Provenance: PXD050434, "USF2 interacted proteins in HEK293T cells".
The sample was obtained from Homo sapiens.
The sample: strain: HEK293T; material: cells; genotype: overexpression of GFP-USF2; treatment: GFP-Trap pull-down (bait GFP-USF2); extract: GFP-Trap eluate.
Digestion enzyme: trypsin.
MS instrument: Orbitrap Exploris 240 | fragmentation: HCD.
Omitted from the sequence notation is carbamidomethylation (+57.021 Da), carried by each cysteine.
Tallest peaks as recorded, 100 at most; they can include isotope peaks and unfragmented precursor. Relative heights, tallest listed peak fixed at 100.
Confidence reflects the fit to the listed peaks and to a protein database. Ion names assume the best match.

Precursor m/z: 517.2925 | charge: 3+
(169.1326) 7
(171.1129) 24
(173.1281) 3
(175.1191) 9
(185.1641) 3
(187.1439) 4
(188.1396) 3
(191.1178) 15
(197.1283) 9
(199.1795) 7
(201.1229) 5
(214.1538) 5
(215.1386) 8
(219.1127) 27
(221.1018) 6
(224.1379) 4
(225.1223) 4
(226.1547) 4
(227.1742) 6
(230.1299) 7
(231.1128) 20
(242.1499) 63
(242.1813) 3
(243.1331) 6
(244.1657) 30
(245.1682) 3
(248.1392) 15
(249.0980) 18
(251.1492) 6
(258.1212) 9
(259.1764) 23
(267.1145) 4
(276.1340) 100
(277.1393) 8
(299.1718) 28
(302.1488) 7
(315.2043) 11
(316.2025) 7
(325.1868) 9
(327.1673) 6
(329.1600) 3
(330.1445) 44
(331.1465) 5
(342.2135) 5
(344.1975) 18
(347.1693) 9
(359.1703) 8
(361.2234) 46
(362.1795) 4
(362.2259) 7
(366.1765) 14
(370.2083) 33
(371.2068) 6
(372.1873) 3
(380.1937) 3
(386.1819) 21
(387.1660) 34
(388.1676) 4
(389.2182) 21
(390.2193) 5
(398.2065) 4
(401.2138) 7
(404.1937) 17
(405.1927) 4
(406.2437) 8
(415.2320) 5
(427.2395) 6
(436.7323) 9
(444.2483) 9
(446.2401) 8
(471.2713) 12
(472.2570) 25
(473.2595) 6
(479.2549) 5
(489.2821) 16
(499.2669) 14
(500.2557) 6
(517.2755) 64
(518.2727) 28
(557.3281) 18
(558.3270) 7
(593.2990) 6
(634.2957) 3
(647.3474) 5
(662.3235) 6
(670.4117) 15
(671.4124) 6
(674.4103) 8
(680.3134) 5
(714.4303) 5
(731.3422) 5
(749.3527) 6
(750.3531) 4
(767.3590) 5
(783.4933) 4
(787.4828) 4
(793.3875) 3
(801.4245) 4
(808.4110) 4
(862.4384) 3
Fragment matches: 244.1657 y2, 315.2043 y3, 444.2483 y4, 557.3281 y5, 670.4117 y6, 783.4933 y7, 251.1492 b2, 366.1765 b3, 479.2549 b4, 593.2990 b5, 767.3590 b7, 226.1547 y2-H2O, 662.3235 b6-H2O, 749.3527 b7-H2O, 862.4384 b8-H2O, 245.1682 y2 iso1, 558.3270 y5 iso1, 671.4124 y6 iso1, 750.3531 b7-H2O iso1
Possible identities: {"IHDINSSLILEAPK": "90%"}
Modifications: none | Formula: C69H116N18O22 | Calculated monoisotopic mass: 1548.8512 Da | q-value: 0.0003 | Protein match: InaD-like protein (PATJ, Q8NI35) | Protein positions: 800-813 | Observed mass: 1548.856 Da | Residues whose order the peaks leave open: I1-H2, P13-K14